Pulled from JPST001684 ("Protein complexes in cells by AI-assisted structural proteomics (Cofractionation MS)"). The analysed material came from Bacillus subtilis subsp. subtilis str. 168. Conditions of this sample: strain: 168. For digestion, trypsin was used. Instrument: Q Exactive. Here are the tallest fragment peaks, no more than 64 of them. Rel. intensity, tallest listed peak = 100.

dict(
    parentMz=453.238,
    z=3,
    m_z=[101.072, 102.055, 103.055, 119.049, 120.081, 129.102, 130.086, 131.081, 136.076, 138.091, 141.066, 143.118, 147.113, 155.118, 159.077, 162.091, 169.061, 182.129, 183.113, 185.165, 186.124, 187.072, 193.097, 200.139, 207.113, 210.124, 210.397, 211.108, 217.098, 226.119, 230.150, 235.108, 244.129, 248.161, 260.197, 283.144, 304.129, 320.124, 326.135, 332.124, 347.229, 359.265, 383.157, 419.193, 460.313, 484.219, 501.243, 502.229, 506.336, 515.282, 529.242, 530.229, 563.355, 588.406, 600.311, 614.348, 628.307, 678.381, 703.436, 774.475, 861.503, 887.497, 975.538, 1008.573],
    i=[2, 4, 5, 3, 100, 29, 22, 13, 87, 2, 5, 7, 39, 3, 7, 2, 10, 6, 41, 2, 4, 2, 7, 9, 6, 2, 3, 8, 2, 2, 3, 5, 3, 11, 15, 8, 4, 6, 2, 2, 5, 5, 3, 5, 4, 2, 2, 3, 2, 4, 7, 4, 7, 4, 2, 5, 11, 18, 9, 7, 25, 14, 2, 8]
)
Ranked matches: {"EGYFSADKLVTK": "very high, 99%"}
PTMs: none; Monoisotopic mass: 1356.6925 Da; Explained intensity: 61%; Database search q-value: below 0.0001; From protein: (R,R)-butanediol dehydrogenase (bdhA, O34788); Residues: 306-317; Measured neutral mass: 1356.692 Da; Order taken from the database: E1-G2
Fragment ions: {"a1": 102.055, "immonium F": 120.081, "y1-H2O": 129.102, "y1-NH3": 130.086, "immonium Y": 136.076, "y1": 147.113, "a2": 159.077, "b2-H2O": 169.061, "b2": 187.072, "int FS-CO": 207.113, "int FS-H2O": 217.098, "y2-H2O": 230.150, "int FS": 235.108, "int DK": 244.129, "y2": 248.161, "b3-H2O": 332.124, "y3": 347.229, "y4": 460.313, "y5": 588.406, "y6": 703.436, "y7": 774.475, "y8": 861.503, "y9": 1008.573}